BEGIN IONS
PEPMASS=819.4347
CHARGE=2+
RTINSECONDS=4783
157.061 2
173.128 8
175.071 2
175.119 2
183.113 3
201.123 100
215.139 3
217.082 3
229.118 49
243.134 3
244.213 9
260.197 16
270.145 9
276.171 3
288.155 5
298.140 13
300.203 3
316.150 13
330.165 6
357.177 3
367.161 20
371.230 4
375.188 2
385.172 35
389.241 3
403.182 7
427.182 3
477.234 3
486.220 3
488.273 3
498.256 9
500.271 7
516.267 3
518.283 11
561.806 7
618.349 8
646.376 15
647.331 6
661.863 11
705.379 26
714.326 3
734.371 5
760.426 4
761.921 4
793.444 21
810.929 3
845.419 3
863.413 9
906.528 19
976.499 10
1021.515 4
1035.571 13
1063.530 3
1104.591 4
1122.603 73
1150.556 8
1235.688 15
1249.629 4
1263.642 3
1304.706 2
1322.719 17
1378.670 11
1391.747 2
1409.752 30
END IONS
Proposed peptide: DISSISELFKEEIK (almost certain)
Mods: none; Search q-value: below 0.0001; Neutral mass: 1636.855 Da; Stretches of unproven order: I13-K14
Peaks accounted for:
- 260.197: y2 +IK
- 389.241: y3 +E
- 518.283: y4 +E
- 646.376: y5 +K
- 793.444: y6 +F
- 906.528: y7 +L
- 1035.571: y8 +E
- 1122.603: y9 +S
- 561.806: y9++
- 1235.688: y10 +I
- 618.349: y10++
- 1322.719: y11 +S
- 661.863: y11++
- 1409.752: y12 +S
- 705.379: y12++
- 761.921: y13++ +I
- 229.118: b2 +DI
- 316.150: b3 +S
- 403.182: b4 +S
- 516.267: b5 +I
- 845.419: b8 +SEL
- 1249.629: b11 +FKE
- 1378.670: b12 +E
- 371.230: y3-H2O
- 500.271: y4-H2O
- 1104.591: y9-H2O
- 1304.706: y11-H2O
- 1391.747: y12-H2O
- 298.140: b3-H2O
- 385.172: b4-H2O
- 498.256: b5-H2O
- 714.326: b7-H2O
- 201.123: a2
- 288.155: a3
- 375.188: a4
- 488.273: a5
- 810.929: prec-NH3++
- 157.061: internal-SS-H2O
- 175.071: internal-SS
- 215.139: internal-EL-CO
- 217.082: internal-SE
- 243.134: internal-EL
- 276.171: internal-FK
- 330.165: internal-ISE
- 477.234: internal-SELF

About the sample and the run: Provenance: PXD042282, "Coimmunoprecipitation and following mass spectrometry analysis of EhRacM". Taxonomy: Entamoeba histolytica HM-1:IMSS. The sample: strain: HM-1:IMSS; material: trophozoites; genotype: HA-EhRacM overexpression; treatment: DSP crosslinking; medium: BIS medium; extract: anti-HA co-immunoprecipitation eluate. Enzyme: trypsin. The spectra were recorded on Orbitrap Fusion Lumos.